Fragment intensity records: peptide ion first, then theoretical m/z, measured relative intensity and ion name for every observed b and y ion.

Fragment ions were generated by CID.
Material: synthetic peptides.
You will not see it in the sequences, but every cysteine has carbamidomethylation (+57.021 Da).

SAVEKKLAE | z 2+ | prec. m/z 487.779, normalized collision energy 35
148.060 4 y1
159.076 9 b2
219.098 8 y2
230.642 2 y4²⁺
258.145 10 b3
332.182 2 y3
359.211 4 y6²⁺
378.734 1 b7²⁺
387.187 6 b4
408.745 100 y7²⁺
414.253 15 b8²⁺
444.263 16 y8²⁺
460.277 13 y4
515.282 1 b5
588.372 30 y5
643.377 6 b6
717.414 34 y6
756.461 11 b7
816.483 15 y7
827.499 7 b8

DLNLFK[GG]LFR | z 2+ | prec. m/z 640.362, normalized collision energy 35
229.118 7 b2
322.187 38 y2
343.161 26 b3
412.742 6 y5²⁺
435.271 38 y3
456.245 19 b4
469.285 6 y6²⁺
526.306 59 y7²⁺
553.306 2 b8²⁺
582.848 13 y8²⁺
603.314 14 b5
677.409 62 y4
824.478 100 y5
845.452 14 b6
937.562 22 y6
958.536 19 b7
1051.605 11 y7
1105.604 15 b8

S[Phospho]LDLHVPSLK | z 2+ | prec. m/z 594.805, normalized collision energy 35
260.197 3 y2
281.090 8 b2
340.708 4 y6²⁺
347.229 3 y3
396.117 12 b3
397.250 31 y7²⁺
421.694 2 b7²⁺
444.282 100 y4
454.764 35 y8²⁺
465.210 4 b8²⁺
509.201 5 b4
511.306 42 y9²⁺
521.752 3 b9²⁺
543.350 36 y5
646.260 18 b5
680.409 31 y6
745.328 39 b6
793.493 21 y7
842.381 1 b7
908.520 6 y8
929.413 3 b8
1042.497 7 b9

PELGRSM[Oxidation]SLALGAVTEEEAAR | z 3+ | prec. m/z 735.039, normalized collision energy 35
227.103 2 b2
246.156 4 y2
317.193 5 y3
340.187 3 b3
394.192 2 b7²⁺
403.188 2 y7²⁺
437.708 2 b8²⁺
446.236 9 y4
452.722 4 y8²⁺
488.241 2 y9²⁺
494.250 6 b9²⁺
516.751 5 y10²⁺
529.769 32 b10²⁺
553.309 2 b5
573.293 9 y11²⁺
575.278 21 y5
586.311 40 b11²⁺
608.812 6 y12²⁺
614.821 25 b12²⁺
640.341 2 b6
650.340 78 b13²⁺
665.354 4 y13²⁺
699.874 93 b14²⁺
704.321 40 y6
708.870 4 y14²⁺
750.398 24 b15²⁺
782.388 1 y15²⁺
787.377 8 b7
805.369 100 y7
814.919 26 b16²⁺
874.409 2 b8
879.441 18 b17²⁺
903.954 2 y17²⁺
904.437 40 y8
932.465 2 y18²⁺
943.962 21 b18²⁺
975.474 16 y9
979.480 26 b19²⁺
987.493 6 b9
989.007 8 y19²⁺
1014.999 11 b20²⁺
1032.496 47 y10
1053.528 2 y20²⁺
1058.530 12 b10
1145.580 8 y11
1171.614 5 b11
1216.617 4 y12
1228.635 2 b12
1299.673 3 b13
1398.741 1 b14

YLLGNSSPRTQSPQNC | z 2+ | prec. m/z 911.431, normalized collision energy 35
293.091 8 y2
421.150 2 y3
518.203 90 y4
587.767 2 y10²⁺
605.235 1 y5
631.283 7 y11²⁺
648.335 4 b6
701.360 2 b13²⁺
735.367 9 b7
765.389 3 b14²⁺
822.410 30 b15²⁺
832.420 1 b8
1087.495 31 y9
1089.569 4 b10
1174.527 22 y10
1304.659 100 b12
1401.712 1 b13
1529.771 9 b14

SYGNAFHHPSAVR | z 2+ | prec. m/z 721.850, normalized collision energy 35
251.103 1 b2
274.187 2 y2
333.688 2 y6²⁺
345.224 2 y3
402.217 2 y7²⁺
422.167 2 b4
432.257 3 y4
475.751 5 y8²⁺
493.204 6 b5
511.270 8 y9²⁺
529.309 100 y5
568.291 5 y10²⁺
585.260 2 b11²⁺
596.802 28 y11²⁺
634.794 2 b12²⁺
640.273 5 b6
666.368 70 y6
678.334 5 y12²⁺
777.331 27 b7
803.427 46 y7
914.390 58 b8
950.495 22 y8
1011.443 2 b9
1021.533 6 y9
1169.512 1 b11
1192.597 3 y11
1268.581 8 b12

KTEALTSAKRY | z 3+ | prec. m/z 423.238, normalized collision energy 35
182.081 1 y1
269.161 8 y4²⁺
312.677 7 y5²⁺
322.684 1 b6²⁺
338.182 3 y2
363.201 30 y6²⁺
401.719 2 b8²⁺
455.261 15 y8²⁺
466.277 8 y3
519.783 37 y9²⁺
537.314 12 y4
543.314 6 b5
570.306 100 y10²⁺
624.346 9 y5
725.394 5 y6
731.393 1 b7
909.515 1 y8

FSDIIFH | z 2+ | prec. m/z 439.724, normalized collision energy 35
156.077 100 y1
235.108 25 b2
303.145 14 y2
322.674 3 y5²⁺
350.135 14 b3
366.190 6 y6²⁺
416.229 29 y3
463.219 13 b4
529.313 14 y4
576.303 6 b5
644.340 65 y5
723.371 9 b6
731.372 20 y6

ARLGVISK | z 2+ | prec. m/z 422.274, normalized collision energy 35
147.113 14 y1
228.146 5 b2
234.145 40 y2
341.230 3 b3
347.229 11 y3
349.221 16 b7²⁺
386.756 2 y7²⁺
398.251 4 b4
497.319 36 b5
503.319 3 y5
610.404 100 b6
616.403 11 y6
697.436 49 b7